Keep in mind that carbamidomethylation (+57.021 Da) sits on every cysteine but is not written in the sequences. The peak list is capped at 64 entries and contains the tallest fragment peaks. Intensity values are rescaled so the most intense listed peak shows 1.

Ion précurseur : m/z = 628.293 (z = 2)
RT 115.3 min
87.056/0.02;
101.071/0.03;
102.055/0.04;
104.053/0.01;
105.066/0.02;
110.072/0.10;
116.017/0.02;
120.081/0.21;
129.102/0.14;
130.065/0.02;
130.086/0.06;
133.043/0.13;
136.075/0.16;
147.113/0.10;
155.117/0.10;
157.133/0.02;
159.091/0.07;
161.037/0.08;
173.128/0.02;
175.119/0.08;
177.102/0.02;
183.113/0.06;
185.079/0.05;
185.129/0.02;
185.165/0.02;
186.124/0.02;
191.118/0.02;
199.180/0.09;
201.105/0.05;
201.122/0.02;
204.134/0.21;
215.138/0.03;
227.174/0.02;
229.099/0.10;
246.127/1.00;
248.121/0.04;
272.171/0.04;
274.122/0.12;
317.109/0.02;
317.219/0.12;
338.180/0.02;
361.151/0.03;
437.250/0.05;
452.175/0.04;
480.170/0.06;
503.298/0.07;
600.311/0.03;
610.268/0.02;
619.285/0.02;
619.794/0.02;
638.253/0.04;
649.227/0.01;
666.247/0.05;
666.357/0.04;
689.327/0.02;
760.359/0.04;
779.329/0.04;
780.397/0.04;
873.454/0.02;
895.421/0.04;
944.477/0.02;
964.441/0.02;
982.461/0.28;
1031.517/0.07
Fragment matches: 147.113 y1+ | 204.134 y2+ | 317.219 y3+ | 503.298 y4+ | 666.357 y5+ | 780.397 y6+ | 895.421 y7+ | 982.461 y8+ | 274.122 b2+ | 361.151 b3+ | 129.102 y1-H2O+ | 130.086 y1-NH3+ | 186.124 y2-H2O+ | 964.441 y8-H2O+ | 133.043 a1+ | 246.127 a2+ | 619.285 precursor-H2O++ | 173.128 int(IS-CO) | 183.113 int(IS-H2O) | 201.122 int(IS) | 317.109 int(SDN) | 480.170 int(SDNY) | 87.056 immonium N | 136.075 immonium Y | 159.091 immonium W
Best candidate: CISDNYWLGK
Match confidence: confident
Modifications: only the fixed ones
Calculated monoisotopic mass: 1254.5703 Da
Matched intensity: 63%
Cleavages seen: 8 of 9
Order not fixed by the main ion series: C1-I2

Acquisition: Biological source: Homo sapiens. The sample: material: peripheral blood mononuclear cell nuclear extract; treatment: none (nuclear proteome); extract: nuclear extract, FASP digest; method: label-free, SAX fractionation; fraction: SAX pH 6. Peptides were fragmented with HCD.